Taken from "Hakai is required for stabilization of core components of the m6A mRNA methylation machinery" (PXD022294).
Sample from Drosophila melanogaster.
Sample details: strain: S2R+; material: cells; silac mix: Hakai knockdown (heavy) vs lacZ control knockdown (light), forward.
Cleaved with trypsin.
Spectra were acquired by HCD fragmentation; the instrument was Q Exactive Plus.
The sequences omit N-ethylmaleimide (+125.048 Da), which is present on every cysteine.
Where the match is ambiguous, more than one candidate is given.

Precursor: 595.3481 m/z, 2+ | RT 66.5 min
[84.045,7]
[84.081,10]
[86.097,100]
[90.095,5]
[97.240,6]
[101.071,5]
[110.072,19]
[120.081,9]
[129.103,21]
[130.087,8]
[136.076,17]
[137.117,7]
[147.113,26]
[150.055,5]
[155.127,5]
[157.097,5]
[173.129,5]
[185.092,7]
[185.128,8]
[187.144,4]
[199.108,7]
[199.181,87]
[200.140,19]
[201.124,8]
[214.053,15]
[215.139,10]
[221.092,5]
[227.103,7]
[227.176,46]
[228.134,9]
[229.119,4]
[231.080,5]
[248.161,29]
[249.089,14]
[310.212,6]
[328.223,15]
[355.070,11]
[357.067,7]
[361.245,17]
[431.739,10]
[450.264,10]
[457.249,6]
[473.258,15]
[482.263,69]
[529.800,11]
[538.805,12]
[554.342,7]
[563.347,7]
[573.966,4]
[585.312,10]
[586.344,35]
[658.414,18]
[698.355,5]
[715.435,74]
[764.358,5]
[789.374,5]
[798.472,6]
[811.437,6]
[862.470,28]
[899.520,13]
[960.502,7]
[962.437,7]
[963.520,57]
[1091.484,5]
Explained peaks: 84.081 immonium K-17, 86.097 immonium L/I, 129.103 y(1)-18, 130.087 y(1)-17, 147.113 y(1), 173.129 int TV-28, 187.144 int LT-28, 199.108 int PT, 199.181 a(2), 201.124 int TV, 215.139 int LT, 227.176 b(2), 231.080 int TM(+15.99)-18, 248.161 y(2), 249.089 int TM(+15.99), 310.212 b(3)-18, 328.223 b(3), 361.245 y(3), 431.739 y(8)(2+), 450.264 y(9)-64(2+), 457.249 b(4)-18, 473.258 y(9)-18(2+), 482.263 y(9)(2+), 529.800 y(10)-18(2+), 538.805 y(10)(2+), 563.347 precursor-64(2+), 586.344 precursor-18(2+), 658.414 y(6), 715.435 y(7), 798.472 y(8)-64, 811.437 b(8)-18, 862.470 y(8), 899.520 y(9)-64, 963.520 y(9)
Proposed peptide: LLTM(+15.99)GPTVITK, probability 99%
Mods: oxidation on M4; Elemental formula: C53H96N12O16S; Calculated monoisotopic mass: 1188.6788 Da; Share of listed intensity explained: 77%; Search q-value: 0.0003; From protein: Apoptosis inhibitor 5 homolog (cass, Q9V431); Residues: 161-171; Taxon: Drosophila melanogaster; Measured neutral mass: 1188.682 Da; Residues whose order the peaks leave open: P6-V8